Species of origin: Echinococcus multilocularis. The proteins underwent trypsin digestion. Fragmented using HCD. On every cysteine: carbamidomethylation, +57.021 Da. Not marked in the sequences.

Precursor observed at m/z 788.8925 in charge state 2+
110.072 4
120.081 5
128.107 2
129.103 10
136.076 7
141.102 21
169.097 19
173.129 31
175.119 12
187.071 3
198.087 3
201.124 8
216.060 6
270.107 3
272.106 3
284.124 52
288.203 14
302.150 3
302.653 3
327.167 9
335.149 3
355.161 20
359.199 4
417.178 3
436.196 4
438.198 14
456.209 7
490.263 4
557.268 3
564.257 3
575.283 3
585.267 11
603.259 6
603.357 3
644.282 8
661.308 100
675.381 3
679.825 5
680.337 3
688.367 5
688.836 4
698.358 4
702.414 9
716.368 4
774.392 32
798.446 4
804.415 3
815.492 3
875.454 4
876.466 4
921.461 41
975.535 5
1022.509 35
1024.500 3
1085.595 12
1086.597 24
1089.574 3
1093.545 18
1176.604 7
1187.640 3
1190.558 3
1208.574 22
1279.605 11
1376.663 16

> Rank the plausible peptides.
TVPADATFLPQTCR (99%)

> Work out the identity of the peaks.
y1+: 175.119
y2+: 335.149
y3+: 436.196
y4+: 564.257
y5+: 661.308
y6+: 774.392
y7+: 921.461
y8+: 1022.509
y9+: 1093.545
y10+: 1208.574
y11+: 1279.605
y12+: 1376.663
y12++: 688.836
b2+: 201.124
y5-NH3+: 644.282
y10-H2O+: 1190.558
y12-H2O++: 679.825
a2+: 173.129
int. PA-CO: 141.102
int. PA: 169.097
int. AD: 187.071
int. PAD: 284.124
int. PQT: 327.167
int. PADA: 355.161
int. PADAT: 456.209
immonium F: 120.081
Another precursor seems to contribute: GSAGESNCIVLSDIR/2 at m/z 789.38, with y2+ 288.203, y4+ 490.263, y6+ 702.414, y8+ 975.535, y9+ 1089.574, y10+ 1176.604